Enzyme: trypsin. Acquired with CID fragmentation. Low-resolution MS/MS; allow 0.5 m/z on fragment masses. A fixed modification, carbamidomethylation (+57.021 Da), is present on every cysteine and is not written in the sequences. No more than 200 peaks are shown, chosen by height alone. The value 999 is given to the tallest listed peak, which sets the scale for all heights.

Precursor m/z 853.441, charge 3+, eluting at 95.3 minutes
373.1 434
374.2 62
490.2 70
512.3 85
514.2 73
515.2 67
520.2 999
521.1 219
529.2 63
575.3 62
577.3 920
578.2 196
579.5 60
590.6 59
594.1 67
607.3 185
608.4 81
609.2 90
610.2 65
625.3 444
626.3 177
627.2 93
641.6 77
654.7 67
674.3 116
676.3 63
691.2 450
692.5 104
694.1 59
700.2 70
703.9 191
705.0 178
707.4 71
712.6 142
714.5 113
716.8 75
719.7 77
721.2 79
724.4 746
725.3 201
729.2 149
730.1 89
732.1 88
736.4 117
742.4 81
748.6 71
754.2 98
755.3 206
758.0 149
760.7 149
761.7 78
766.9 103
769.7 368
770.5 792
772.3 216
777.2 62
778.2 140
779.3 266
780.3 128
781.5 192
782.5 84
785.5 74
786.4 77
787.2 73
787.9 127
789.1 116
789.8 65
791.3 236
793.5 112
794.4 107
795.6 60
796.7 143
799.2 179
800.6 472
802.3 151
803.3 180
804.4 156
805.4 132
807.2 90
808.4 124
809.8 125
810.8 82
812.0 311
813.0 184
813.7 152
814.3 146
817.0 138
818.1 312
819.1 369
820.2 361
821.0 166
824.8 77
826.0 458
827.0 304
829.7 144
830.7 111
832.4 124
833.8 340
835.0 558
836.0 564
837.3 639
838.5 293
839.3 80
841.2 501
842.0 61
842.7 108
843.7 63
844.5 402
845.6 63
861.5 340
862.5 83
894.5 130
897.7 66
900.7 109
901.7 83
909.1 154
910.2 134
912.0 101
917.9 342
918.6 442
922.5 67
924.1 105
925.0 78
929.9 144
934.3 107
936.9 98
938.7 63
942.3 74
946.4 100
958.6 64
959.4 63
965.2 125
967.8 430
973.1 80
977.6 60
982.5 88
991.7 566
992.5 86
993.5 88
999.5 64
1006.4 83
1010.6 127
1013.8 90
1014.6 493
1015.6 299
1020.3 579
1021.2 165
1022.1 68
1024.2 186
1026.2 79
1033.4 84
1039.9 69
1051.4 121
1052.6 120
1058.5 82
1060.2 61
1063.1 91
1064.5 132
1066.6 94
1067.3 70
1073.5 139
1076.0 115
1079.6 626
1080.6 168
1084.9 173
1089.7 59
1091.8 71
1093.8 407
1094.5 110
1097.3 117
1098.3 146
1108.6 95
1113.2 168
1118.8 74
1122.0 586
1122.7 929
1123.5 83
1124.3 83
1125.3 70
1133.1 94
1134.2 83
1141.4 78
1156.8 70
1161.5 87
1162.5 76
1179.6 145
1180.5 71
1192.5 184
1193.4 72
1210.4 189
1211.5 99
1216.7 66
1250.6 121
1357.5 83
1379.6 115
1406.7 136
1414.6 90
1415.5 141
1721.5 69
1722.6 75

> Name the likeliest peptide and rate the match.
TDVPVISPQELAEADGVLFGFPTR
Probability correct: 99%
Close rivals: none

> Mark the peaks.
373.1 is y3; 374.2 is y3 13C; 512.3 is b5; 520.2 is y4; 521.1 is y4 13C; 577.3 is y5; 578.2 is y5 13C; 607.3 is b6-18; 608.4 is b6-18 13C; 625.3 is b6; 626.3 is b6 13C; 654.7 is y12^2; 707.4 is y6-17; 724.4 is y6; 725.3 is y6 13C; 812.0 is b16^2; 837.3 is y7; 861.5 is b17^2; 917.9 is b18^2; 924.1 is y17^2; 967.8 is y18^2; 991.7 is b19^2; 993.5 is y9; 1020.3 is b20^2; 1024.2 is y19^2; 1066.6 is b10; 1073.5 is y20^2; 1093.8 is b21^2; 1108.6 is y10; 1122.0 is y21^2; 1161.5 is b11-18 or y11-18; 1179.6 is y11 or b11; 1192.5 is b23^2; 1250.6 is b12; 1379.6 is y13 or b13

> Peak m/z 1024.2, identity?
m/z 1024.2 represents y19^2, namely the last 19 residues (ISPQELAEADGVLFGFPTR), charge 2+.